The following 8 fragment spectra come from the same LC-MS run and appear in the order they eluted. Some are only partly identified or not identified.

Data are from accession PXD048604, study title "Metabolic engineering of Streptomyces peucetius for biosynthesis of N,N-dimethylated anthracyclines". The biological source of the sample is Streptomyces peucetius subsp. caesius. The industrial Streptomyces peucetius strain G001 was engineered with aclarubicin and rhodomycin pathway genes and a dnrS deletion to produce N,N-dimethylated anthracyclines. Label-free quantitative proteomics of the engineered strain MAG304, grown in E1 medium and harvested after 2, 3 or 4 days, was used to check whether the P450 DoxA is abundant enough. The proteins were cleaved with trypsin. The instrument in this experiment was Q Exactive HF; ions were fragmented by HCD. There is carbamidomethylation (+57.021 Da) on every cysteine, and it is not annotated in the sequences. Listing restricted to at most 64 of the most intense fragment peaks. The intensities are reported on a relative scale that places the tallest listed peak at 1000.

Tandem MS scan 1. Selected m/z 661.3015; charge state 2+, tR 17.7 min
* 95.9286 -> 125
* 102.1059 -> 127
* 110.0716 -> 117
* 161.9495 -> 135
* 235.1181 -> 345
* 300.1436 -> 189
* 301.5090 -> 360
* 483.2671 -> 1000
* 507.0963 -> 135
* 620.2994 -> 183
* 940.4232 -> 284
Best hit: HPM(ox)GEGVDPNPR
Confidence: about even, 60%
Explained peaks: {"y4": 483.2671, "b2": 235.1181, "H immonium": 110.0716}

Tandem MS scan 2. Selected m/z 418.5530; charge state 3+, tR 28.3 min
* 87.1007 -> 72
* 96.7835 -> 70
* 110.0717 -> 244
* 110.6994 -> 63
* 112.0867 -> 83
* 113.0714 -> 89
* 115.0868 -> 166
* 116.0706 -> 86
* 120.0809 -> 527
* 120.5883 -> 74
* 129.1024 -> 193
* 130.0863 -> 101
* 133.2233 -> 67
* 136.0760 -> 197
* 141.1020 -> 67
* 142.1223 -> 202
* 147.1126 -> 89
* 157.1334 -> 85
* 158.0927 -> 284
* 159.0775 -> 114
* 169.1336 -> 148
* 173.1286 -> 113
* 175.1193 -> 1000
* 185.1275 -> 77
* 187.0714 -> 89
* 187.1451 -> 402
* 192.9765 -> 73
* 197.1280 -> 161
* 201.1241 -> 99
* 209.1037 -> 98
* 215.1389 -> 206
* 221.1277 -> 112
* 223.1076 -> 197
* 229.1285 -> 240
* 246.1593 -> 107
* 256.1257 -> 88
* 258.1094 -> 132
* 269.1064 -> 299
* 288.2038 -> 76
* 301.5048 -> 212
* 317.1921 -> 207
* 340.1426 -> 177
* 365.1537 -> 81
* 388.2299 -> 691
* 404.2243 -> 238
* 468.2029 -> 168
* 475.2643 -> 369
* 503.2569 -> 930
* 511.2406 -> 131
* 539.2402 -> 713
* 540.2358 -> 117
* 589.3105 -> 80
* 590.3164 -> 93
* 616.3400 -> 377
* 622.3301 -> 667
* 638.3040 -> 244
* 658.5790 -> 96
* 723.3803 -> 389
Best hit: MHAQAVIDAAAR
Confidence: almost certain, 99%
Explained peaks: {"y1": 175.1193, "y5": 503.2569, "b5": 539.2402, "y4": 388.2299, "y6": 616.3400, "b2": 269.1064, "y1-NH3": 158.0927, "H immonium": 110.0717, "b6": 638.3040, "y2-NH3": 229.1285, "y3": 317.1921, "b3": 340.1426, "b4": 468.2029, "DAA internal": 258.1094, "a5": 511.2406, "DA-CO internal": 159.0775, "y2": 246.1593, "HA internal": 209.1037, "DA internal": 187.0714, "R-NH3 immonium": 112.0867}

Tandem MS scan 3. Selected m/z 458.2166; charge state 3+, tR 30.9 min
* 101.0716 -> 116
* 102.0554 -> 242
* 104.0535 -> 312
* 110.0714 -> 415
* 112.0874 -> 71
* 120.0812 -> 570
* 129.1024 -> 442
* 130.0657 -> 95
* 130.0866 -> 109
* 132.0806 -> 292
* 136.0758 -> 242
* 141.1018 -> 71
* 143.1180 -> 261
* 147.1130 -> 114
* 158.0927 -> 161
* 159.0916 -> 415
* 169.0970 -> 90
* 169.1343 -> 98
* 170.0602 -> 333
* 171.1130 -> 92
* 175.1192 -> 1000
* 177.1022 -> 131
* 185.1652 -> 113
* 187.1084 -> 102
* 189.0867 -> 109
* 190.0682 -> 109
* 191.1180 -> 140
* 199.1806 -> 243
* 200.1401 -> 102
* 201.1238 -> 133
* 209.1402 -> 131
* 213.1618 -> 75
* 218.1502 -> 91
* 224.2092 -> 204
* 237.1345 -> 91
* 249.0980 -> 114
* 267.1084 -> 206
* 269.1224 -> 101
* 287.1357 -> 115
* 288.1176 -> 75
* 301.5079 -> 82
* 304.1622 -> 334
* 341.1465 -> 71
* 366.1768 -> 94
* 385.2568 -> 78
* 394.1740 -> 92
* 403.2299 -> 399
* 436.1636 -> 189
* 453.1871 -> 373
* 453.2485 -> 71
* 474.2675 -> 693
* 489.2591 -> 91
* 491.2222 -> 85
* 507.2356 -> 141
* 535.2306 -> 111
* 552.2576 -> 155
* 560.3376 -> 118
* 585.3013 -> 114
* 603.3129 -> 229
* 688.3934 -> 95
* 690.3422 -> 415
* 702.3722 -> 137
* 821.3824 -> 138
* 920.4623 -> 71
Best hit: WEHVMSEAVER
Confidence: almost certain, 99%
Explained peaks: {"y1": 175.1192, "y4": 474.2675, "H immonium": 110.0714, "W immonium": 159.0916, "y6": 690.3422, "y3": 403.2299, "b3": 453.1871, "y2": 304.1622, "M immonium": 104.0535, "AV-CO internal": 143.1180, "E immonium": 102.0554, "y5": 603.3129, "EH internal": 267.1084, "y1-NH3": 158.0927, "b4": 552.2576, "y7": 821.3824, "HV-CO internal": 209.1402, "y2-NH3": 287.1357, "y5-H2O": 585.3013, "EH-H2O internal": 249.0980, "EHV internal": 366.1768, "AV internal": 171.1130, "HV internal": 237.1345, "SEA internal": 288.1176, "R-NH3 immonium": 112.0874}

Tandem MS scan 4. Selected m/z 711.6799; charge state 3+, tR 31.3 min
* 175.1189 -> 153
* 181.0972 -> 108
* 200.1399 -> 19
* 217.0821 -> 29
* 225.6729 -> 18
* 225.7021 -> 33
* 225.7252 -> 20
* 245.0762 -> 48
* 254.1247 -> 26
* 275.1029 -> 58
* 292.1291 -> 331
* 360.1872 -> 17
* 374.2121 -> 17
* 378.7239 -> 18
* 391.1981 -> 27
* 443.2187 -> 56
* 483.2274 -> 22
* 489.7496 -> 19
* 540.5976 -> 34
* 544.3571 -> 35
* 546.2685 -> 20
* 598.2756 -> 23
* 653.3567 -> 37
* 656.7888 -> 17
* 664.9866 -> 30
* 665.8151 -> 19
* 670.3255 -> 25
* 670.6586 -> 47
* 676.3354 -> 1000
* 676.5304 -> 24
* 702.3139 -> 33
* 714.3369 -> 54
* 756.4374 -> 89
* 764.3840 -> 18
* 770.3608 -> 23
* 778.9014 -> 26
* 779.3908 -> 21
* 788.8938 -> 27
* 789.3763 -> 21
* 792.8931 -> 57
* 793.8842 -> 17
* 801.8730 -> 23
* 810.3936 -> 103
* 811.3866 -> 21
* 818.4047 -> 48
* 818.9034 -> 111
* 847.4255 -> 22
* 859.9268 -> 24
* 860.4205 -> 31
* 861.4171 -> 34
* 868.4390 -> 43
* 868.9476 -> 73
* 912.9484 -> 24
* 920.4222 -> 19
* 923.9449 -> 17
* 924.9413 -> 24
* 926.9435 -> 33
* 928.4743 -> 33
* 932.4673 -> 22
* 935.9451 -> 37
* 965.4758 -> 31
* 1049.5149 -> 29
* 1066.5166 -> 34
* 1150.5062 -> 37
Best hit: no peptide assigned

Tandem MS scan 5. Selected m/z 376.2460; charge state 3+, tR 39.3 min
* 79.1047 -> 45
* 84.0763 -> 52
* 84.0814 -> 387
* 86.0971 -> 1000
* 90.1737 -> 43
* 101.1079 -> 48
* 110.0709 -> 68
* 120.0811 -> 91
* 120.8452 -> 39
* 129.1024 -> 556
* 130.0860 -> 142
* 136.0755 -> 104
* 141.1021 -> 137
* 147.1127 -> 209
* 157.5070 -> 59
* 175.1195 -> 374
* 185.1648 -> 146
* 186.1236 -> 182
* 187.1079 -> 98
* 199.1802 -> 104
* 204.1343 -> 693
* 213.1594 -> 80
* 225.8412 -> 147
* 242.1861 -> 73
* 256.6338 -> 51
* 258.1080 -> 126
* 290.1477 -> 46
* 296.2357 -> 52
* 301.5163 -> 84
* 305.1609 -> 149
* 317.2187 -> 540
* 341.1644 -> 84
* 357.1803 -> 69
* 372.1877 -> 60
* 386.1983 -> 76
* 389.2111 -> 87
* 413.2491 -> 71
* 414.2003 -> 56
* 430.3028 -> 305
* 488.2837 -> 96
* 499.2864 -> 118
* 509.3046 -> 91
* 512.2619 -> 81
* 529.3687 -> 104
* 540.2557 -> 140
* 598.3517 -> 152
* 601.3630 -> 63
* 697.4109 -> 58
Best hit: LKAADVVILGK
Confidence: almost certain, 99%
Explained peaks: {"L/I immonium": 86.0971, "y2": 204.1343, "y1-H2O": 129.1024, "y3": 317.2187, "K-NH3 immonium": 84.0814, "y4": 430.3028, "y1": 147.1127, "y2-H2O": 186.1236, "b6": 598.3517, "VI-CO internal": 185.1648, "y1-NH3": 130.0860, "AAD internal": 258.1080, "b5": 499.2864, "y5": 529.3687, "y2-NH3": 187.1079, "VI internal": 213.1594, "b2": 242.1861, "K immonium": 101.1079}

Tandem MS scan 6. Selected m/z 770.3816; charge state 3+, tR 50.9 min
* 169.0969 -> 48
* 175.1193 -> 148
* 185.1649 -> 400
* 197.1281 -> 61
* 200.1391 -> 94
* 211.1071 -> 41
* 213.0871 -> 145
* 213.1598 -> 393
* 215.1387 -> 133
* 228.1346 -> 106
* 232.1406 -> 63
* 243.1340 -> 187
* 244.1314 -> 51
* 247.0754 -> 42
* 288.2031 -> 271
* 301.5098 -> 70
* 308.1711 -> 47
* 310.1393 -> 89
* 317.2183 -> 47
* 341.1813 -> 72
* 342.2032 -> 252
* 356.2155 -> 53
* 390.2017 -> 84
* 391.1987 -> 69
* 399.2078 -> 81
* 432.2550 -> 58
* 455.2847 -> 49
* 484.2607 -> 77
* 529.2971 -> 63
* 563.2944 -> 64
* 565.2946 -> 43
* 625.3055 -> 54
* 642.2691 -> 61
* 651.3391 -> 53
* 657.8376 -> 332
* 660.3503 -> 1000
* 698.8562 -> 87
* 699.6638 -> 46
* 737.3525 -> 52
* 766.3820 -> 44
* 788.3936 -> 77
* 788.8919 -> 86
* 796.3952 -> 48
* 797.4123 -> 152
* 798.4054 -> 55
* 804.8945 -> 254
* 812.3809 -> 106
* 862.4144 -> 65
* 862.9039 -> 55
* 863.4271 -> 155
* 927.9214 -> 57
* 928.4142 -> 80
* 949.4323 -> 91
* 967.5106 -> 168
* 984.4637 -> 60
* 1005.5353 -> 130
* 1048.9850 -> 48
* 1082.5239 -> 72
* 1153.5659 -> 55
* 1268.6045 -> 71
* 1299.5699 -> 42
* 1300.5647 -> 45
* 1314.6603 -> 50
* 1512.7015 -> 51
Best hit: VLELMDPDKDADGLHPMSLGR
Confidence: almost certain, 99%
Explained peaks: {"y6": 660.3503, "a2": 185.1649, "b2": 213.1598, "y15^2": 804.8945, "b3": 342.2032, "LE internal": 243.1340, "y9": 967.5106, "y7": 797.4123, "y1": 175.1193, "DP internal": 213.0871, "LE-CO internal": 215.1387, "y13^2": 698.8562, "y7-H2O^2": 390.2017, "y7^2": 399.2078, "y9^2": 484.2607, "y10": 1082.5239, "PDK internal": 341.1813, "y12": 1268.6045, "y16^2": 862.4144, "y5": 563.2944, "y2": 232.1406, "PDKDAD internal": 642.2691, "y18^2": 984.4637, "y4": 432.2550, "y17^2": 927.9214, "y11": 1153.5659, "b7": 798.4054, "LEL internal": 356.2155, "y20^3": 737.3525, "DK internal": 244.1314, "b14": 1512.7015, "b4": 455.2847, "y15-NH3^2": 796.3952, "y19^2": 1048.9850, "GLH internal": 308.1711, "y19^3": 699.6638, "MD internal": 247.0754}

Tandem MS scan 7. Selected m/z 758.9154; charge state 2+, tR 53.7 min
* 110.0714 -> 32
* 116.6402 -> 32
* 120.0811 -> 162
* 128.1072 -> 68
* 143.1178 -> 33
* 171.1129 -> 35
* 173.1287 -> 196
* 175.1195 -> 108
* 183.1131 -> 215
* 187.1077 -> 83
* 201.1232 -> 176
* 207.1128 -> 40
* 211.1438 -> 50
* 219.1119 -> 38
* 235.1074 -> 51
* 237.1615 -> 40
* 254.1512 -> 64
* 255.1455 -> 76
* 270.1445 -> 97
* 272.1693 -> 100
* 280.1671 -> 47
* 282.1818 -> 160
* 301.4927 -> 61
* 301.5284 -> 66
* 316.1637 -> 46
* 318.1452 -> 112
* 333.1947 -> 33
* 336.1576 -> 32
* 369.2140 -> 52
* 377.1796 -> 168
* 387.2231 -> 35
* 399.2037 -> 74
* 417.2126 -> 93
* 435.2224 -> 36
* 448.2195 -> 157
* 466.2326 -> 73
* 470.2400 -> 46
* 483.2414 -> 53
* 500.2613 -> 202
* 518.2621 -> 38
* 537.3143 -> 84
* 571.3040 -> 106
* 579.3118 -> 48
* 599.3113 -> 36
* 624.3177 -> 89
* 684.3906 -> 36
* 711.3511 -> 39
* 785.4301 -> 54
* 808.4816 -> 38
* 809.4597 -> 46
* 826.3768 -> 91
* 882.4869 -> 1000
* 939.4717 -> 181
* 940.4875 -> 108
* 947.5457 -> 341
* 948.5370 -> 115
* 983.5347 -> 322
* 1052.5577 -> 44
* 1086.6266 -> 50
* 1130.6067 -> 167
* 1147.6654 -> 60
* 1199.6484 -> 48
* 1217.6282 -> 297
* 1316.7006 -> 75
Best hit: VTVSFTPTLAPMPR
Confidence: almost certain, 99%
Explained peaks: {"y8": 882.4869, "y9": 983.5347, "y11": 1217.6282, "b2-H2O": 183.1131, "y4": 500.2613, "a2": 173.1287, "b2": 201.1232, "y10": 1130.6067, "F immonium": 120.0811, "b3-H2O": 282.1818, "SFT-H2O internal": 318.1452, "y1": 175.1195, "y5": 571.3040, "y2": 272.1693, "VS internal": 187.1077, "y2-NH3": 255.1455, "y12": 1316.7006, "y7": 785.4301, "y4-NH3": 483.2414, "b4-H2O": 369.2140, "SF internal": 235.1074, "SF-CO internal": 207.1128, "TVSF internal": 435.2224, "y6": 684.3906, "b4": 387.2231, "SFT internal": 336.1576}

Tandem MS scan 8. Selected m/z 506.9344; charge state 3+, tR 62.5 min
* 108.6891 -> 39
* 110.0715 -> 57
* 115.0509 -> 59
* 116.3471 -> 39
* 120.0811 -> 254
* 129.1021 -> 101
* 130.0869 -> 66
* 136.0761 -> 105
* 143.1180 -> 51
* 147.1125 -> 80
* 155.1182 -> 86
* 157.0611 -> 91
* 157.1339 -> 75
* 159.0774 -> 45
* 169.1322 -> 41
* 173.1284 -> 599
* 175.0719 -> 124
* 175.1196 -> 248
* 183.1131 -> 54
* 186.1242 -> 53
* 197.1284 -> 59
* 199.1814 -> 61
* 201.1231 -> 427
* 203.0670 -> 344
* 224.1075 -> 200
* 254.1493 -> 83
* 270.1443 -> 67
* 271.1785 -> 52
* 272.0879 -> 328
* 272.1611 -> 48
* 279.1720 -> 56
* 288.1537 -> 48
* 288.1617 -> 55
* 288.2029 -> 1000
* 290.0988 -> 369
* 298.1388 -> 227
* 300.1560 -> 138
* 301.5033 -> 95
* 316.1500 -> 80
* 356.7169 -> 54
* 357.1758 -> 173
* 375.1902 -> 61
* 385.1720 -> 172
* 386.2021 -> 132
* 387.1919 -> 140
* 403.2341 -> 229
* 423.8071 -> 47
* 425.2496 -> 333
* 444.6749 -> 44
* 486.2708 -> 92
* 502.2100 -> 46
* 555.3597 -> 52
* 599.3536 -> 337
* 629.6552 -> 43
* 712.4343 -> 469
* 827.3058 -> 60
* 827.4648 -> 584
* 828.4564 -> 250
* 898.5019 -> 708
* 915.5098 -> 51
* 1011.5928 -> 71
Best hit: unknown